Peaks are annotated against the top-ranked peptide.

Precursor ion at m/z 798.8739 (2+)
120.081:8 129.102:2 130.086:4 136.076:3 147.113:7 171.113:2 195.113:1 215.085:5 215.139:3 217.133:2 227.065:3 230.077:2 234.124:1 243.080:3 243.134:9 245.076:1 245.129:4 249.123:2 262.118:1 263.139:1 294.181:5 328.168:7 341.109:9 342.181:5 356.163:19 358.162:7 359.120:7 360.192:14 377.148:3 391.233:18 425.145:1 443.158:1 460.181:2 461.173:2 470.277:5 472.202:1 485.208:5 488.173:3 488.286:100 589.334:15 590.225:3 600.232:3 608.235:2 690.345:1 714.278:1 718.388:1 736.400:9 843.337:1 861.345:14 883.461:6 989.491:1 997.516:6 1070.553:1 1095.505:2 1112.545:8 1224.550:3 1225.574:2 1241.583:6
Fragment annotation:
  147.11 y(1)
  294.18 y(2)
  391.23 y(3)
  488.29 y(4)
  589.33 y(5)
  736.40 y(6)
  883.46 y(7)
  997.52 y(8)
  1112.55 y(9)
  1241.58 y(10)
  243.08 b(2)
  356.16 b(3)
  485.21 b(4)
  600.23 b(5)
  714.28 b(6)
  861.35 b(7)
  129.10 y(1)-H2O
  130.09 y(1)-NH3
  470.28 y(4)-H2O
  718.39 y(6)-H2O
  360.19 y(6)-NH3²⁺
  1095.51 y(9)-NH3
  1224.55 y(10)-NH3
  843.34 b(7)-H2O
  215.09 a(2)
  328.17 a(3)
  195.11 int PP
  215.14 int IE-CO
  217.13 int PF-CO
  227.07 int ED-H2O
  230.08 int DN
  234.12 int NF-CO
  243.13 int IE
  245.08 int ED
  245.13 int PF
  249.12 int FT
  262.12 int NF
  341.11 int EDN-H2O
  342.18 int PPF
  358.16 int IED
  359.12 int EDN
  377.15 int DNF
  472.20 int IEDN
  120.08 imm. F
Peptide: C[+39.9949]VIEDNFFTPPFK (moderate, 75%)

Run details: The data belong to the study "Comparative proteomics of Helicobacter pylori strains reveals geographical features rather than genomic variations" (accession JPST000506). Sample conditions: organism: Helicobacter pylori. The enzyme used for digestion was trypsin.